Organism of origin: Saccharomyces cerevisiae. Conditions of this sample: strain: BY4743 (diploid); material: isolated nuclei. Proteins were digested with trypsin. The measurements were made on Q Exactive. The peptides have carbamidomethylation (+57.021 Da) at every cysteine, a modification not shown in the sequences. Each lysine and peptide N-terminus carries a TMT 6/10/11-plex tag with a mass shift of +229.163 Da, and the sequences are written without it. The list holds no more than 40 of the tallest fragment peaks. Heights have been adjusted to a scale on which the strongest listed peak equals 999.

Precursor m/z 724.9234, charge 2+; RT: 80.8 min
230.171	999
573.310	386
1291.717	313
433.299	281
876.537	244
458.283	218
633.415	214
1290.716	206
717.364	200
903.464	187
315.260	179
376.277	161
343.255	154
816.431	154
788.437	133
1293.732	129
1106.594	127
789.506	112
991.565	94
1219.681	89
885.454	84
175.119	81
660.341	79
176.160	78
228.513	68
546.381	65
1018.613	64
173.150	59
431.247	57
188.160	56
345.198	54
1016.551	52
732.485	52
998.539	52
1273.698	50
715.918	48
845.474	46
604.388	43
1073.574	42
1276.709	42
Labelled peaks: {"376.277": "y1 +K", "433.299": "y2 +G", "546.381": "y3 +I", "633.415": "y4 +S", "732.485": "y5 +V", "789.506": "y6 +G", "876.537": "y7 +S", "991.565": "y8 +D", "1106.594": "y9 +D", "343.255": "b1 +I", "458.283": "b2 +D", "573.310": "b3 +D", "660.341": "b4 +S", "717.364": "b5 +G", "816.431": "b6 +V", "903.464": "b7 +S", "1016.551": "b8 +I", "1073.574": "b9 +G", "885.454": "b7-H2O", "998.539": "b8-H2O", "315.260": "a1", "788.437": "a6", "715.918": "p-H2O^2+", "230.171": "intact tag"}
Suggested sequence: IDDSGVSIGK
Assignment confidence: 99%
Alternatives: none found
Modifications: only the fixed ones; Elemental formula: C57[13C]8H111N13[15N]2O21; Bonds covered: 9 of 9; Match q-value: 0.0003; From protein: Glycine--tRNA ligase 1, mitochondrial (GRS1, P38088); Taxon: Saccharomyces cerevisiae; Precursor neutral mass: 1447.832 Da